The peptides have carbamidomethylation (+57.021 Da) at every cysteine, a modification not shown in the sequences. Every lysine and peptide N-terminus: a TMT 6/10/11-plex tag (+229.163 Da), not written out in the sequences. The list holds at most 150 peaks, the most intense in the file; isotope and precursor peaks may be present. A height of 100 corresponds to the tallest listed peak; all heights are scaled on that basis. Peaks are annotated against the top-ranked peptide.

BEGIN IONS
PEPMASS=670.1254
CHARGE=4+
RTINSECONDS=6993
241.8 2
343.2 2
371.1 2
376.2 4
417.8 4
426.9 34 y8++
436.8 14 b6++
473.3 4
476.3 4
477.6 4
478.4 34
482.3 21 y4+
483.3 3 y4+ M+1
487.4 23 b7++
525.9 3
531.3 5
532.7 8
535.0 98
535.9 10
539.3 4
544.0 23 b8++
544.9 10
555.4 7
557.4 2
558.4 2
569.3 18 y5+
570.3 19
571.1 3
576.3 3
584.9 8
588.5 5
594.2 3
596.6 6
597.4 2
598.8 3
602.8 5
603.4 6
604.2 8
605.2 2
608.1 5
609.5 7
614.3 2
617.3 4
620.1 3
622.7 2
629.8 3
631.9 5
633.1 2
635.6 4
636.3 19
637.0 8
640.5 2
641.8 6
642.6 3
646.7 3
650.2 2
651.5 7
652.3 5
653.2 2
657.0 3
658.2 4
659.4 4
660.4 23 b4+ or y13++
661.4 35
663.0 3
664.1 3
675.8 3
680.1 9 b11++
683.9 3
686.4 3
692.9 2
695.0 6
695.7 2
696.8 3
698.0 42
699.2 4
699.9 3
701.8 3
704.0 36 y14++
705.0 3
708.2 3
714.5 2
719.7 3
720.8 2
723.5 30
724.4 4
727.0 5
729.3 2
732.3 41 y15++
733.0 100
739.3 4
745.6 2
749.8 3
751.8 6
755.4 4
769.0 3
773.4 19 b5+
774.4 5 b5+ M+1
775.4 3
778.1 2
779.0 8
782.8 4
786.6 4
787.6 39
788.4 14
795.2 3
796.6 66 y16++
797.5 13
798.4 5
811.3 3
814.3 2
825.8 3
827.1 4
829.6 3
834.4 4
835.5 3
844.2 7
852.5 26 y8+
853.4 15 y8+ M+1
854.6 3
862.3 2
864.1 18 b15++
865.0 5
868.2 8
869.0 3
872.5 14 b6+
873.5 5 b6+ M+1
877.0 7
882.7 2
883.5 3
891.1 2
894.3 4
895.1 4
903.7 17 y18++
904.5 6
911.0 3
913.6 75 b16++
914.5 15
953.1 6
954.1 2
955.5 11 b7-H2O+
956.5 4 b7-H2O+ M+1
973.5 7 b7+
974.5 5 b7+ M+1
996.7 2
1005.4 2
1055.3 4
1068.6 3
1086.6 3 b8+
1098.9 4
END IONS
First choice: ETSLIVTIQGSGSSHVPSVSPPIR
How sure: almost certain, 99%
Other candidates: none
PTMs: only the fixed ones
Chemical formula: C114[13C]4H198N31[15N]O38
Calculated monoisotopic mass: 2676.4649 Da
Matched intensity: 38%
Bonds covered: 11 of 23
Source protein: Basement membrane-specific heparan sulfate proteoglycan core protein (HSPG2, P98160)
Order not fixed by the main ion series: E1-I5, G12-H15, P17-V19, P21-R24

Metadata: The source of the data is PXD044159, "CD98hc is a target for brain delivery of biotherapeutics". This one is from Homo sapiens. Proteolysis was carried out with trypsin. Fragment spectra were generated by CID and measured on Orbitrap Fusion. Low-resolution MS/MS; allow 0.5 m/z on fragment masses.